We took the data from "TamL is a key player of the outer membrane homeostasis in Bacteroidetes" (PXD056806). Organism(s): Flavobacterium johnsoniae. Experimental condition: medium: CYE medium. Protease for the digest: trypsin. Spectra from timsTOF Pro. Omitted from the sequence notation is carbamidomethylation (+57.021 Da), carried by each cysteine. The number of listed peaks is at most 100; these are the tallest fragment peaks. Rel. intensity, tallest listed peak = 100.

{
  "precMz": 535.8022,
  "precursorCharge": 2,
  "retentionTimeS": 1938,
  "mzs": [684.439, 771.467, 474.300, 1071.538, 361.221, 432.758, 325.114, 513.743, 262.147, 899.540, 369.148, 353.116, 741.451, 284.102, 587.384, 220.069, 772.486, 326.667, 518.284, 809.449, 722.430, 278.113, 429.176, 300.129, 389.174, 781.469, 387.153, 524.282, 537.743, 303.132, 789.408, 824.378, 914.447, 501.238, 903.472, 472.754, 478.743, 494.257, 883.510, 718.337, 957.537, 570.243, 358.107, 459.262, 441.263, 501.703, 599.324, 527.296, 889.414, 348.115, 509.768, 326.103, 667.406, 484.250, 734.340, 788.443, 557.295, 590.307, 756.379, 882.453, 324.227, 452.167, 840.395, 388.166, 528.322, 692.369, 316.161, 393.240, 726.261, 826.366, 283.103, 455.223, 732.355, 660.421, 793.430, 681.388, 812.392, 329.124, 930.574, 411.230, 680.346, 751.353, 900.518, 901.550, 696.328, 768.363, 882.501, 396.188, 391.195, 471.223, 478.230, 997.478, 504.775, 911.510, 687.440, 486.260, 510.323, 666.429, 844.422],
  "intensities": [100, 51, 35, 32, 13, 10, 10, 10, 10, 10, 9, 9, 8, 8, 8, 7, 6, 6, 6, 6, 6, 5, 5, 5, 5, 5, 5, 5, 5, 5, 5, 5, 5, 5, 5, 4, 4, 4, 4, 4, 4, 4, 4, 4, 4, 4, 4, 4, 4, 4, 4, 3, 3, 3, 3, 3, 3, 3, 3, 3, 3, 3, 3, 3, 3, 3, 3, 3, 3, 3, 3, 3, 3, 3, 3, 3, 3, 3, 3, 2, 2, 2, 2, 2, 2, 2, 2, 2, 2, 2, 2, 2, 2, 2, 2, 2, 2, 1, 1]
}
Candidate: GNQSPLLVSR
P(correct): 0.99
Modifications: none
Bonds covered: 7 of 9
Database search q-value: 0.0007
Cleavage: one end was not made by the enzyme
Annotated peaks: 684.439: y6, 771.467: y7, 474.300: y4, 361.221: y3, 262.147: y2, 899.540: y8, 369.148: b4-H2O, 587.384: y5, 809.449: b8, 300.129: b3, 441.263: y8-H2O 2+, 667.406: y6-NH3, 324.227: internal PLL, 692.369: b7-H2O, 283.103: b3-NH3, 882.501: y8-NH3, 510.323: internal PLLVS, 666.429: y6-H2O